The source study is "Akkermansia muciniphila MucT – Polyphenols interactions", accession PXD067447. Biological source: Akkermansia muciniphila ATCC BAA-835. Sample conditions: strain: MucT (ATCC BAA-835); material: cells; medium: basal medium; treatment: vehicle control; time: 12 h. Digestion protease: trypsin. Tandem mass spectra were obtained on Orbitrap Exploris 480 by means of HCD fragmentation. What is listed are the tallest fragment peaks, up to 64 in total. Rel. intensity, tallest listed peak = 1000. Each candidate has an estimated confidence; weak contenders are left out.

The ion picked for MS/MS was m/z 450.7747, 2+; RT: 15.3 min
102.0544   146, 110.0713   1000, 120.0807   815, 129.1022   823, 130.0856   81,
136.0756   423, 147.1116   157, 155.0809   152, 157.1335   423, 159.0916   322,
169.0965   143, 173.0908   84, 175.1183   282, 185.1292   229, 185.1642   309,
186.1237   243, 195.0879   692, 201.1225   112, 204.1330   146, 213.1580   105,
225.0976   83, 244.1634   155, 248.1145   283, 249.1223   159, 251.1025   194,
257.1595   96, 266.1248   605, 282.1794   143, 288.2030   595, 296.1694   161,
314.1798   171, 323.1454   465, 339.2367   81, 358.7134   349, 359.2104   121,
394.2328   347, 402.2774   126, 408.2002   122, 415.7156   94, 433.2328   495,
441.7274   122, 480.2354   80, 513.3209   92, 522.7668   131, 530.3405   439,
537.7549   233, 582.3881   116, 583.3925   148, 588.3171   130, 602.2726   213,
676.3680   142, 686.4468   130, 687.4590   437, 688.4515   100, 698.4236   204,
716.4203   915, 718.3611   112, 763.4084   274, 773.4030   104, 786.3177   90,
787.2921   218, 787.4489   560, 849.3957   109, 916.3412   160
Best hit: IAWQVRK
Confidence: 98%
Alternatives: none in contention
Calculated monoisotopic mass: 899.5341 Da
Intensity explained: 30%
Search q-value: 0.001
Source protein: Inositol-1-monophosphatase (Amuc_1242, B2URI2)
Protein positions: 173-179
Stretches of unproven order: V5-R6
Marked peaks: 129.1022 -> y1-H2O+, 130.0856 -> y1-NH3+, 147.1116 -> y1+, 157.1335 -> a2+, 159.0916 -> W immonium, 185.1292 -> b2+, 257.1595 -> y4-NH3++, 358.7134 -> y5++, 394.2328 -> y6++, 402.2774 -> y3+, 513.3209 -> y4-NH3+, 530.3405 -> y4+, 716.4203 -> y5+, 787.4489 -> y6+